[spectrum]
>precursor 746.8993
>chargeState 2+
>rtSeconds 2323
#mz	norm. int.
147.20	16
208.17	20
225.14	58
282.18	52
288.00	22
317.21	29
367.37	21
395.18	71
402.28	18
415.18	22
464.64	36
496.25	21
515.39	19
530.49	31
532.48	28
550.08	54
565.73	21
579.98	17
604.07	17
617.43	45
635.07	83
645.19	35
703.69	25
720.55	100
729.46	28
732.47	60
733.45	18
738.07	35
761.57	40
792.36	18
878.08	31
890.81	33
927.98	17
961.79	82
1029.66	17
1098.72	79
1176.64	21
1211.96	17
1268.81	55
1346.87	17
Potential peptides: {"SHGIHAEPVTFGLK": "99%"}
Chemical formula: C68H105N19O19; Calculated mass: 1491.7834 Da; Mass error: +0.4 ppm; Explained intensity: 74%
Fragment matches: y1 at 147.20 | b2-NH3 at 208.17 | b2 at 225.14 | b3 at 282.18 | y3 at 317.21 | a4 at 367.37 | b4 at 395.18 | y4 at 464.64 | b10++ or b5-NH3 at 515.39 | b5 at 532.48 | y10++ at 550.08 | y5 at 565.73 | b12++ at 617.43 | y12++ at 635.07 | y13++ at 703.69 | b7 at 732.47 | b7 M+1 at 733.45 | prec-H2O++ at 738.07 | y7 at 761.57 | y8 at 890.81 | y9 at 961.79 | b10 at 1029.66 | y10 at 1098.72 | b11 at 1176.64 | y11 at 1211.96 | y12 at 1268.81 | b13 at 1346.87

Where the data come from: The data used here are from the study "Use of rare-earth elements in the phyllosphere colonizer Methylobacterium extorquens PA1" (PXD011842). Species sampled: Methylorubrum extorquens PA1. Sample details: strain: PA1; material: bacterial cells. Protease: trypsin. Instrument and fragmentation method: Orbitrap Fusion, HCD. Fragment tolerance: 0.5 m/z.